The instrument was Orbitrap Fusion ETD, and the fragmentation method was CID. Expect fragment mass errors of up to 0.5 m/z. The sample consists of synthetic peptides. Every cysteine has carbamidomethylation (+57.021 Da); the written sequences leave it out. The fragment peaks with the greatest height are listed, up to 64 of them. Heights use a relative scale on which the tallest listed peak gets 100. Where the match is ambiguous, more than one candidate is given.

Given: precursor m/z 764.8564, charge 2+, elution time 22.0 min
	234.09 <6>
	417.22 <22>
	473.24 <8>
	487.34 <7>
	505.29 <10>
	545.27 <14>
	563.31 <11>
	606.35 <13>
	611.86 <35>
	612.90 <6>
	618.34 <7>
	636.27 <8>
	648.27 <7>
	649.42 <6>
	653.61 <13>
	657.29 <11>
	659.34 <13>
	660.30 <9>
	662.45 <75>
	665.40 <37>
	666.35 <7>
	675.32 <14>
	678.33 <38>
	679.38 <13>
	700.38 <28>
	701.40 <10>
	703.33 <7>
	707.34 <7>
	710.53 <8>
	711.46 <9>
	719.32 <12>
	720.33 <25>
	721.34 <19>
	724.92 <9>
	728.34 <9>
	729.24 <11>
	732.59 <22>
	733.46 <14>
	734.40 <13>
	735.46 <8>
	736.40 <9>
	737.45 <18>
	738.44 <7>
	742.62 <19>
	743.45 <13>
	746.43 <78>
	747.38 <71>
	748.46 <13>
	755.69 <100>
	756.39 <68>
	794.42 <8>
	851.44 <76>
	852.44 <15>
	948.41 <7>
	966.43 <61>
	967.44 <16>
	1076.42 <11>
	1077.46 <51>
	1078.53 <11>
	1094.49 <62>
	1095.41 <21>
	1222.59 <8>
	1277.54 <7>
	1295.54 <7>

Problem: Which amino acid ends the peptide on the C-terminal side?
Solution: Lysine [K].

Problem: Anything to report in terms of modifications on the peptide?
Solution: Modified: yes (acetylation on the N-terminus).

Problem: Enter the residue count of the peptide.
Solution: Residue count: 13.

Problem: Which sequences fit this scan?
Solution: [Acetyl]-YTKQDGECGTLSK, probability 90%

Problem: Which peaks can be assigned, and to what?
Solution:
234.09  y2
505.29  y5
665.40  y6
794.42  y7
851.44  y8
966.43  y9
1094.49  y10
1222.59  y11
611.86  y11^2
662.45  y12^2
563.31  b4
678.33  b5
1295.54  b11
487.34  y5-18
948.41  y9-18
1077.46  y10-17
417.22  b3-18
545.27  b4-18
1277.54  b11-18
707.34  a6
755.69  prec-18^2
666.35  y6+i
679.38  b5+i
852.44  y8+i
967.44  y9+i
1078.53  y10-17+i
1095.41  y10+i